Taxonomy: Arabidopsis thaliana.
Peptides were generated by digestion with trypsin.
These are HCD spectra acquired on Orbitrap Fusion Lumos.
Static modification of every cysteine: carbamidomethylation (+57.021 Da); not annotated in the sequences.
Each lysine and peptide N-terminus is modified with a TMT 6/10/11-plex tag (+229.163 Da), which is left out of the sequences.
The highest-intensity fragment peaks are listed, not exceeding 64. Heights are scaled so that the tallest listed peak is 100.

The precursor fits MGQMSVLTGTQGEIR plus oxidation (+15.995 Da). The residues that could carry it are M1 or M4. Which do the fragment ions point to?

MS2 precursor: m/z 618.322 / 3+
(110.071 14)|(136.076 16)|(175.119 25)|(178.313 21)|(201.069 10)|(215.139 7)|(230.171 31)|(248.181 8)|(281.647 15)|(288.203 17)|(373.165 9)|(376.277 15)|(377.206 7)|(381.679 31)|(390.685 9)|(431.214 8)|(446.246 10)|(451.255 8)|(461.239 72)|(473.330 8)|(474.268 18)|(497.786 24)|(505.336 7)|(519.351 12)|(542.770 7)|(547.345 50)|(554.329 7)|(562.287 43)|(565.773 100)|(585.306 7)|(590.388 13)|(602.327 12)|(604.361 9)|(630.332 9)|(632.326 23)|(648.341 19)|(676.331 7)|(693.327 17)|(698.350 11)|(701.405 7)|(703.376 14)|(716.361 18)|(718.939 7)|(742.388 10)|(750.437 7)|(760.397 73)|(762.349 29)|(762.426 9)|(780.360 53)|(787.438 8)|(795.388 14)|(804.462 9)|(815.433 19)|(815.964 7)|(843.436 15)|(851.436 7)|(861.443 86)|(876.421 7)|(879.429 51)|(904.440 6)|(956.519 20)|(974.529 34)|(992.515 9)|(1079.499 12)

With the modification on M1 there is a fit to b1 at 377.206 and b3 at 562.287; with it on M4 there is not. It sits on M1: M[Oxidation]GQMSVLTGTQGEIR.

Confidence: 0.99
Annotation:
175.119,y1
288.203,y2
474.268,y4
602.327,y5
703.376,y6
760.397,y7
861.443,y8
974.529,y9
377.206,b1
562.287,b3
693.327,b4
780.360,b5
879.429,b6
992.515,b7
585.306,y5-17
742.388,y7-18
843.436,y8-18
956.519,y9-18
716.361,b5-64
762.349,b5-18
815.433,b6-64
851.436,a6
215.139,internal LT
230.171,intact tag